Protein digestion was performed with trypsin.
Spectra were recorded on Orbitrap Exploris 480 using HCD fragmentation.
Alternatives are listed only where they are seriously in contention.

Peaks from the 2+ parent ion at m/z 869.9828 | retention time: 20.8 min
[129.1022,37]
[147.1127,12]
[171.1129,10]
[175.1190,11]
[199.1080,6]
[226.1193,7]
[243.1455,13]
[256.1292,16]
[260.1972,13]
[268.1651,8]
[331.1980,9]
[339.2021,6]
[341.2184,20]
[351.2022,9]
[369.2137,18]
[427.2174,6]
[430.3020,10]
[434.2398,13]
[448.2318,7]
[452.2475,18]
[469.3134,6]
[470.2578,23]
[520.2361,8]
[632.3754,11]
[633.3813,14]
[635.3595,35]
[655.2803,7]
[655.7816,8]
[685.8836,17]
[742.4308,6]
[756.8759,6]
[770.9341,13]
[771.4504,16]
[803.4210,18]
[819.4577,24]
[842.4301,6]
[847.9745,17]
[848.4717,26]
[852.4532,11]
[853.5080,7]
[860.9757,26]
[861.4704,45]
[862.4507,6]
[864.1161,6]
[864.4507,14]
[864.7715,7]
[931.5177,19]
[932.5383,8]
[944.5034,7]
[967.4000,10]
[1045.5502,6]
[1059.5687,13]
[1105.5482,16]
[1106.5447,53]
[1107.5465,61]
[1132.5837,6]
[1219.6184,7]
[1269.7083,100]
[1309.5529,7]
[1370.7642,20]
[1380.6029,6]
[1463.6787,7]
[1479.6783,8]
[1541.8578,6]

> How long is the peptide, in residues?
Length: 16 residues.

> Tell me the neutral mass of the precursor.
Mass (neutral) 1737.951 Da, computed as (m/z − 1.00728) × 2.

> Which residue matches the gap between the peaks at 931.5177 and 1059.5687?
For a gap of 128.0510, the match is glutamine (Q), with residue mass 128.0586.

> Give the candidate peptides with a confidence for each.
TPGLTPLQKQQVMAAR (firm)

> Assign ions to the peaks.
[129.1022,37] [?]
[147.1127,12] [?]
[171.1129,10] [a2]
[175.1190,11] [y1]
[199.1080,6] [b2]
[226.1193,7] [?]
[243.1455,13] [?]
[256.1292,16] [b3]
[260.1972,13] [?]
[268.1651,8] [PGL internal]
[331.1980,9] [?]
[339.2021,6] [PLQ internal]
[341.2184,20] [?]
[351.2022,9] [b4-H2O]
[369.2137,18] [b4]
[427.2174,6] [?]
[430.3020,10] [?]
[434.2398,13] [?]
[448.2318,7] [y4]
[452.2475,18] [b5-H2O]
[469.3134,6] [?]
[470.2578,23] [b5]
[520.2361,8] [?]
[632.3754,11] [?]
[633.3813,14] [?]
[635.3595,35] [y11++]
[655.2803,7] [?]
[655.7816,8] [?]
[685.8836,17] [y12++]
[742.4308,6] [y13++]
[756.8759,6] [?]
[770.9341,13] [y14++]
[771.4504,16] [?]
[803.4210,18] [y7]
[819.4577,24] [y15++]
[842.4301,6] [?]
[847.9745,17] [?]
[848.4717,26] [?]
[852.4532,11] [?]
[853.5080,7] [?]
[860.9757,26] [parent-H2O++]
[861.4704,45] [parent-NH3++]
[862.4507,6] [?]
[864.1161,6] [?]
[864.4507,14] [?]
[864.7715,7] [?]
[931.5177,19] [y8]
[932.5383,8] [?]
[944.5034,7] [?]
[967.4000,10] [?]
[1045.5502,6] [?]
[1059.5687,13] [y9]
[1105.5482,16] [?]
[1106.5447,53] [?]
[1107.5465,61] [?]
[1132.5837,6] [?]
[1219.6184,7] [?]
[1269.7083,100] [y11]
[1309.5529,7] [?]
[1370.7642,20] [y12]
[1380.6029,6] [?]
[1463.6787,7] [?]
[1479.6783,8] [?]
[1541.8578,6] [?]
Apparently also in the isolation window: LLNKYPHYAEAYVR, 2+, precursor 868.96. Ions: 341.2184: b3; 469.3134: b4; 632.3754: b5; 1105.5482: y9